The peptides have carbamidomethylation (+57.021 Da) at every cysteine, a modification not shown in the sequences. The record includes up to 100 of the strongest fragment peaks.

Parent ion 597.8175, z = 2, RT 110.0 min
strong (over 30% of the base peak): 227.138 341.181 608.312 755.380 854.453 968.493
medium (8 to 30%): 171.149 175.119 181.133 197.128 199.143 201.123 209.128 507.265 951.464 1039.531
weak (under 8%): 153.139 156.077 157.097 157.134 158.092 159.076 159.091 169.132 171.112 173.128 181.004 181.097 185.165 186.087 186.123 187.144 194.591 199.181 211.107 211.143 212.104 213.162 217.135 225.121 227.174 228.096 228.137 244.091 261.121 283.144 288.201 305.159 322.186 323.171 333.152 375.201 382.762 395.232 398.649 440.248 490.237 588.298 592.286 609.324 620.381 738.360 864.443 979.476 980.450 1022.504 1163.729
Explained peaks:
ion	m/z
y1	175.119
y2	322.186
y4	507.265
y5	608.312
y6	755.380
y7	854.453
y8	968.493
y9	1039.531
b2	227.138
b3	341.181
b4	440.248
y1-NH3	158.092
y2-NH3	305.159
y4-NH3	490.237
y6-NH3	738.360
y8-NH3	951.464
y9-NH3	1022.504
b2-H2O	209.128
b3-H2O	323.171
a2	199.143
int. AN	186.087
int. NAF	333.152
Candidates: {"(ac)-IANVFTNAFR": 0.99}
Modifications: acetylation on the N-terminus; Elemental formula: C55H83N15O15; Calculated monoisotopic mass: 1193.6193 Da; Matched intensity: 77%; Bond coverage: 8 of 9; From protein: Myeloperoxidase (MPO, P05164); Location: 490-499; Measured neutral mass: 1193.620 Da; Stretches of unproven order: N7-A8

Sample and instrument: Sample origin: Homo sapiens. Conditions of this sample: material: monocyte culture supernatant (secretome); method: SDS-PAGE in-gel digest, nanoLC-MS/MS Q Exactive HCD, label-free. The protease here was trypsin. MS2 fragmentation method: HCD.